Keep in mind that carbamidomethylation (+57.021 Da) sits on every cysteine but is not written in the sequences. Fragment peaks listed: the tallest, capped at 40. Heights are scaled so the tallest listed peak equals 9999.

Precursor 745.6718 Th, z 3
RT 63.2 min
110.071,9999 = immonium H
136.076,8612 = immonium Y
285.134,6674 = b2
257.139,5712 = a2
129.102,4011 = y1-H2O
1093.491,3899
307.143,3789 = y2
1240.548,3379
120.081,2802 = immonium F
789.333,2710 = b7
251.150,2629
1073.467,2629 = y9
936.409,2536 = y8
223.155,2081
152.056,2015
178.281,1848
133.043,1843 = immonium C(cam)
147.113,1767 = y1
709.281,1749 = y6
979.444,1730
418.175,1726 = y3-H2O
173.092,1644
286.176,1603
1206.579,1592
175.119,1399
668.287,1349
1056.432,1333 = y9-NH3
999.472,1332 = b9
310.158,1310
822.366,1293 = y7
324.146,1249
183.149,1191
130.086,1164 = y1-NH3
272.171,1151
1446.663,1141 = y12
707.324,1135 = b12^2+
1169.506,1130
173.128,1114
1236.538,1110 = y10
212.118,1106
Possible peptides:
#1 HFSISGCPLYHNLSADECK: 0.99
Modifications: only the fixed ones | Theoretical neutral mass: 2233.9885 Da | Precursor error: +2.3 ppm | Explained intensity: 66% | Bond coverage: 9 of 18 | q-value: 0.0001 | Protein match: Histone acetyltransferase KAT7 (Kat7, Q5SVQ0) | Neutral mass: 2233.994 Da | Order not shown by the fragments: H1-F2, S3-C7, P8-L9, S14-E17
Looks chimeric with: TALINSTGEEVAMR [z=2] - b2 173.09, y1 175.12, b3 286.18, y9 979.44, y10 1093.49, y11 1206.58

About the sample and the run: Sampled organism(s): Mus musculus. Nuclei isolated, lysed in urea, trypsin digested, biotinylated peptides enriched with anti-biotin antibody (BioSITe), C18 desalted; nanoLC-MS/MS on Orbitrap Fusion Lumos, 95 min gradient, HCD. Protease used: trypsin. Which fragmentation method? HCD.